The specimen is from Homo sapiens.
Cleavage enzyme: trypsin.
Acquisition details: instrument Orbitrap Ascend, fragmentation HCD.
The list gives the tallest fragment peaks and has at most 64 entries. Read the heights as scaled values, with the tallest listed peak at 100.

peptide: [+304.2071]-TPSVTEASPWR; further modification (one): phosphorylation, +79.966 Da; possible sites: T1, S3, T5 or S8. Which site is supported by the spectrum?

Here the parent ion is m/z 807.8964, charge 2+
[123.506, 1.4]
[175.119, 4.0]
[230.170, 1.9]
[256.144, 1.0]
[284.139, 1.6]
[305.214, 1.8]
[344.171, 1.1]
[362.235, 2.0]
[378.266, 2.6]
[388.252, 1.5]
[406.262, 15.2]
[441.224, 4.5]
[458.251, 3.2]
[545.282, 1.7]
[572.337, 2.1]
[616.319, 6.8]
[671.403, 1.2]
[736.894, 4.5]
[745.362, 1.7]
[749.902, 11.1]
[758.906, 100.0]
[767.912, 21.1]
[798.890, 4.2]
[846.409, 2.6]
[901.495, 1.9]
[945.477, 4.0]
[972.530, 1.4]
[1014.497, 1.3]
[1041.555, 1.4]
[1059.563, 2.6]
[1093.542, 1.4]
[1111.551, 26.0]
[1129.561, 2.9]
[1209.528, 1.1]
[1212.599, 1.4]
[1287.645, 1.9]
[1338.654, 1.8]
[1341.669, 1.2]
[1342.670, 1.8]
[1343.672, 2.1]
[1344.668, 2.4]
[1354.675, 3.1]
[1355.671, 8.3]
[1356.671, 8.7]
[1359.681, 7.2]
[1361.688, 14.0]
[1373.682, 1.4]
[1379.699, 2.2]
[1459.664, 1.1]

[+304.2071]-TPS[+79.9663]VTEASPWR, modified at S3. The observation of b1 at 406.262 and y10 at 1209.528 is consistent with S3 and inconsistent with T1. S3 accounts for y7 at 846.409 and y8 at 945.477, which T5 cannot do. S3 fits y5 at 616.319, y7 at 846.409 and y8 at 945.477; the alternative, S8, fails to.

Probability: 99%
Ions assigned: [(175.119, "y1"), (458.251, "y3"), (545.282, "y4"), (616.319, "y5"), (745.362, "y6"), (846.409, "y7"), (945.477, "y8"), (1209.528, "y10"), (406.262, "b1"), (344.171, "y2-NH3"), (441.224, "y3-NH3"), (1014.497, "y9-H3PO4"), (1111.551, "y10-H3PO4"), (572.337, "b3-H3PO4"), (671.403, "b4-H3PO4"), (901.495, "b6-H3PO4"), (972.530, "b7-H3PO4"), (1059.563, "b8-H3PO4"), (378.266, "a1"), (758.906, "precursor-H3PO4 2+"), (798.890, "precursor-H2O 2+"), (256.144, "PW-CO internal"), (284.139, "PW internal"), (305.214, "tag ion")]